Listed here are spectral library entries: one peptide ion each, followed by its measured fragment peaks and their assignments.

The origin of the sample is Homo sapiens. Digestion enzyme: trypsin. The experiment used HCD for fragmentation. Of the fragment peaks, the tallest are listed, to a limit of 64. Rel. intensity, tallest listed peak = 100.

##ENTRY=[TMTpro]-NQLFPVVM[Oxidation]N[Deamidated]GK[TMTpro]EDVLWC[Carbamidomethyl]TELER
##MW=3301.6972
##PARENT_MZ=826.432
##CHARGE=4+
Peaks
120.080 (90) "F immonium"
159.091 (8) "W immonium"
166.086 (4)
169.133 (34) "PV-28 internal"
175.119 (13) "y1"
197.128 (24) "PV internal"
227.840 (5)
230.170 (6)
233.180 (3)
245.128 (3) "FP internal"
260.164 (4)
274.161 (9)
296.196 (8) "PVV internal"
305.213 (7) "tag ion"
330.703 (11)
388.287 (4)
404.237 (6)
417.244 (6) "y3"
419.256 (23) "b1"
436.282 (19)
443.231 (4) "PVVM[Oxidation] internal"
451.319 (5)
452.763 (3)
519.320 (12) "a2"
546.286 (3) "y4"
546.313 (5)
547.314 (100) "b2"
548.371 (9)
558.257 (3) "PVVM[Oxidation]N[Deamidated] internal"
604.398 (3)
632.404 (15) "a3"
647.333 (9) "y5"
659.395 (3)
660.398 (87) "b3"
691.428 (4)
734.397 (5) "N[Deamidated]GK[TMTpro]E internal"
779.471 (11) "a4"
803.015 (3)
804.513 (4)
806.463 (3)
807.364 (16) "y6"
807.466 (69) "b4"
812.431 (4)
832.750 (7) "y18(3+)"
849.424 (4)
951.549 (6)
969.997 (27) "y13(2+)"
993.442 (19) "y7"
1003.587 (7) "b6"
1027.510 (17) "y14(2+)"
1069.028 (12) "y15-64(2+)"
1101.027 (13) "y15(2+)"
1106.526 (13) "y8"
1118.563 (9) "y16-64(2+)"
1150.562 (10) "y16(2+)"
1200.095 (3) "y17(2+)"
1205.595 (15) "y9"
1216.624 (13) "y18-64(2+)"
1248.622 (12) "y18(2+)"
1249.123 (24) "y18(2+) M+1"
1320.619 (6) "y10"
1449.661 (4) "y11"
1778.847 (3)
1784.868 (3)
END
Probability: 99%

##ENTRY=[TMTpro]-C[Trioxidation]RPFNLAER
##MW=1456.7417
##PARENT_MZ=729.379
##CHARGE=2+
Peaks
120.080 (4) "F immonium"
136.075 (6)
158.092 (7) "y1-17"
159.076 (4)
167.081 (3)
175.119 (33) "y1"
212.102 (3)
217.133 (4) "PF-28 internal"
227.842 (13)
228.134 (3) "NL internal"
230.170 (11)
233.179 (4)
240.097 (6)
245.128 (5) "PF internal"
269.124 (4)
270.108 (4)
287.134 (3) "y2-17"
304.161 (5) "y2"
305.213 (16) "tag ion"
323.224 (15)
339.165 (4)
348.255 (26)
359.171 (14) "PFN internal"
374.235 (5)
375.198 (12) "y3"
388.286 (4)
451.318 (14)
455.224 (3)
471.741 (4)
472.254 (4) "PFNL internal"
485.739 (9) "b5(2+)"
488.281 (8) "y4"
501.776 (7) "y8(2+)"
513.310 (6)
522.356 (4)
542.280 (5) "b6(2+)"
585.299 (4) "y5-17"
595.281 (14) "b2-17"
602.324 (6) "y5"
612.308 (13) "b2"
679.878 (5)
688.390 (10)
720.861 (6) "precursor-17(2+)"
749.392 (4) "y6"
800.438 (3)
828.432 (8) "y7-18"
829.416 (10) "y7-17"
846.444 (100) "y7"
925.486 (3)
942.515 (5)
968.492 (5)
970.469 (5) "b5"
985.518 (24) "y8-17"
1002.545 (5) "y8"
1055.562 (4) "a6"
1083.556 (4) "b6"
1279.581 (5)
1283.634 (5) "b8"
1285.600 (6)
1295.610 (7)
1296.607 (19)
1300.619 (12)
1301.622 (20)
1302.625 (27)
END
Probability: 90%

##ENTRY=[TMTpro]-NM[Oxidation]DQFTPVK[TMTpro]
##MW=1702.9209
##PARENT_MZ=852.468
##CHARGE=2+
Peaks
120.080 (4) "F immonium"
136.075 (5)
138.055 (43)
168.065 (11)
175.118 (6)
186.076 (5)
204.086 (10)
227.837 (5)
227.845 (9)
230.170 (19)
232.177 (4)
233.180 (8)
305.213 (15) "tag ion"
323.224 (7)
376.249 (4)
388.286 (6)
391.262 (8) "a1"
419.256 (8) "b1"
451.318 (30) "y1"
543.315 (8)
548.371 (3)
617.319 (16) "b3-64"
647.439 (51) "y3"
681.317 (7) "b3"
730.762 (4)
745.377 (9) "b4-64"
748.486 (15) "y4"
763.460 (3)
784.946 (5)
798.453 (3)
803.480 (3)
809.376 (6) "b4"
811.458 (3)
811.954 (7)
820.466 (100) "precursor-64(2+)"
843.460 (3) "precursor-18(2+)"
864.449 (5)
892.446 (12) "b5-64"
895.555 (5) "y5"
928.449 (3) "a5"
949.465 (3)
956.441 (8) "b5"
965.496 (3)
975.482 (4)
988.567 (3)
993.493 (17) "b6-64"
1006.588 (4) "y6-17"
1023.610 (5) "y6"
1057.491 (11) "b6"
1085.621 (3)
1086.623 (4)
1095.639 (8)
1189.614 (7) "b8-64"
1253.613 (6) "b8"
1478.792 (16)
1479.790 (18)
1482.801 (10)
1484.802 (7)
1485.806 (16)
1542.790 (8)
1543.785 (10)
1546.797 (4)
1548.798 (5)
1549.799 (7)
END
Probability: 99%

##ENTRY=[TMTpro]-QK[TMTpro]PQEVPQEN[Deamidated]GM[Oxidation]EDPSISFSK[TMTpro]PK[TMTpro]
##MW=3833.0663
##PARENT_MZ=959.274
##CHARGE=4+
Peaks
120.080 (8) "F immonium"
138.055 (13)
204.086 (13)
226.118 (26) "PQ internal"
227.840 (18)
230.170 (25)
233.180 (10)
305.213 (32) "tag ion"
323.224 (18)
355.160 (21) "PQE internal"
388.287 (24)
433.272 (19) "b1"
433.291 (23) "b2(2+)"
451.318 (13) "y1"
470.186 (10) "PQEN[Deamidated] internal"
545.845 (12) "b4(2+)"
548.371 (100) "y2"
596.369 (13)
596.870 (13)
607.890 (8) "y5(2+)"
610.367 (69) "b5(2+)"
645.903 (18)
651.408 (18) "y6(2+)"
659.900 (98) "b6(2+)"
772.457 (11) "b8(2+)"
799.989 (51) "y9(2+)"
800.491 (55) "y9(2+) M+1"
818.431 (10)
836.978 (10) "b9(2+)"
839.427 (8) "y17(3+)"
839.765 (18) "y17(3+) M+1"
854.313 (11)
865.573 (24) "b2"
894.492 (18) "b10(2+)"
918.311 (14)
927.483 (7)
939.269 (10)
943.522 (54)
943.773 (49)
946.858 (9)
955.020 (10) "precursor-17(4+)"
955.270 (12) "precursor-17(4+) M+1"
980.674 (7) "y3"
992.554 (11)
1024.051 (9) "y13(2+)"
1024.555 (18) "y13(2+) M+1"
1051.609 (13)
1067.704 (9) "y4"
1082.068 (10)
1087.056 (8)
1118.553 (10) "b14(2+)"
1158.662 (9)
1163.679 (9)
1219.727 (22) "b5"
1221.652 (7)
1225.651 (15)
1258.640 (13) "y17(2+)"
1259.144 (24) "y17(2+) M+1"
1301.802 (19) "y6"
1318.793 (35) "b6"
1438.835 (7)
1439.840 (7)
1598.973 (14) "y9"
1599.974 (15) "y9 M+1"
END
Probability: 99%

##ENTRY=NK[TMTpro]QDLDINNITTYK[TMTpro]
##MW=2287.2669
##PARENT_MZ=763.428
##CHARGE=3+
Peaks
120.080 (27)
136.075 (19) "Y immonium"
141.102 (8)
155.081 (9)
159.091 (7)
169.097 (6)
169.133 (8)
173.128 (6)
175.119 (14)
183.112 (6)
184.071 (7)
185.091 (10)
185.164 (6)
200.139 (12) "IN-28 internal"
201.123 (28) "DL-28 internal"
212.066 (7)
227.066 (7)
227.840 (36)
228.134 (9) "IN internal"
229.093 (12) "NN internal"
229.118 (14) "DL internal"
230.170 (24)
232.176 (8)
233.180 (13)
244.092 (18) "QD internal"
270.108 (9)
305.213 (50) "tag ion"
323.224 (50)
325.150 (8)
342.177 (10) "INN internal"
344.145 (9) "DLD internal"
388.287 (38)
395.722 (9) "b4(2+)"
451.318 (82) "y1"
454.192 (9)
461.302 (12)
472.202 (8) "QDLD internal"
509.777 (22) "b6(2+)"
547.351 (53) "b2"
548.374 (20)
566.321 (6) "b7(2+)"
612.666 (25)
614.382 (50) "y2"
636.343 (10)
671.850 (7) "b9-17(2+)"
675.410 (10) "b3"
680.360 (10) "b9(2+)"
686.375 (12)
709.756 (6)
714.893 (7)
715.430 (47) "y3"
717.382 (12)
731.089 (9)
736.905 (8) "b10(2+)"
742.413 (11)
790.436 (28) "b4"
816.477 (100) "y4"
903.520 (17) "b5"
929.561 (13) "y5"
1000.535 (6) "b6-18"
1018.545 (34) "b6"
1043.601 (10) "y6"
1131.631 (11) "b7"
1157.647 (6) "y7"
END
Probability: 99%